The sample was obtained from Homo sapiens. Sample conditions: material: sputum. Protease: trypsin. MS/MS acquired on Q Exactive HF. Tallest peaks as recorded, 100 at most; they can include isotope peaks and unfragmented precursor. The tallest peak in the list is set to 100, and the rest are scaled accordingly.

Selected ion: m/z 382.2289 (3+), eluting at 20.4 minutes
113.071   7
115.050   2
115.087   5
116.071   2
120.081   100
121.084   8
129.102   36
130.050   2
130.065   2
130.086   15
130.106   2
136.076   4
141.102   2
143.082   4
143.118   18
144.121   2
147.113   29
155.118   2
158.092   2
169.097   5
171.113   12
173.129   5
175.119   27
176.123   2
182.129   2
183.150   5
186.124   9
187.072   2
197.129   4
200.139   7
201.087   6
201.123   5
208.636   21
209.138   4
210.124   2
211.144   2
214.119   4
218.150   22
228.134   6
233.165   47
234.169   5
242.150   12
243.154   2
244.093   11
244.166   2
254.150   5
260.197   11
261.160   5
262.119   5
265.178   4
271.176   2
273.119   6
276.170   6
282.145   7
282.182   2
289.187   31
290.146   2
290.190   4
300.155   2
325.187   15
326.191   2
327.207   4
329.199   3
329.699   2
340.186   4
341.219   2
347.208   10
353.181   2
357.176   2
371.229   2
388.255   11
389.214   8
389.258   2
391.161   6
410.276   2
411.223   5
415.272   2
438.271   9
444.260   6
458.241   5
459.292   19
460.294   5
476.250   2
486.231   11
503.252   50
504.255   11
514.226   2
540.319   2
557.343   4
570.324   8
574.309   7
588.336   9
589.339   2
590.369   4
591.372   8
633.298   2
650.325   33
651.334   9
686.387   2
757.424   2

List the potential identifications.
FKAPLEAVAAK (prob. 99%)

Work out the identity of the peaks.
* 120.081 = Imm-F
* 121.084 = Imm-F 13C
* 129.102 = y1-H2O+
* 130.086 = y1-NH3+
* 147.113 = y1+
* 200.139 = y2-H2O+
* 201.123 = y2-NH3+
* 214.119 = b4-NH3++
* 218.150 = y2+
* 242.150 = int AVA
* 243.154 = int AVA 13C
* 271.176 = y3-H2O+
* 276.170 = b2+
* 282.145 = int EAV-H2O
* 282.182 = int APL
* 289.187 = y3+
* 290.190 = y3+ 13C
* 300.155 = int EAV
* 329.199 = b3-H2O+
* 340.186 = int PLE
* 347.208 = b3+
* 371.229 = y4-NH3+
* 388.255 = y4+
* 389.258 = y4+ 13C
* 410.276 = int KAPL
* 411.223 = int APLE
* 444.260 = b4+
* 459.292 = y5+
* 460.294 = y5+ 13C
* 540.319 = b5-NH3+
* 557.343 = b5+
* 570.324 = y6-H2O+
* 588.336 = y6+
* 589.339 = y6+ 13C
* 686.387 = b6+
* 757.424 = b7+

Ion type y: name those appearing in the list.
y1, y2, y3, y4, y5 and y6.

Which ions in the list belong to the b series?
b2, b3, b4, b5, b6 and b7.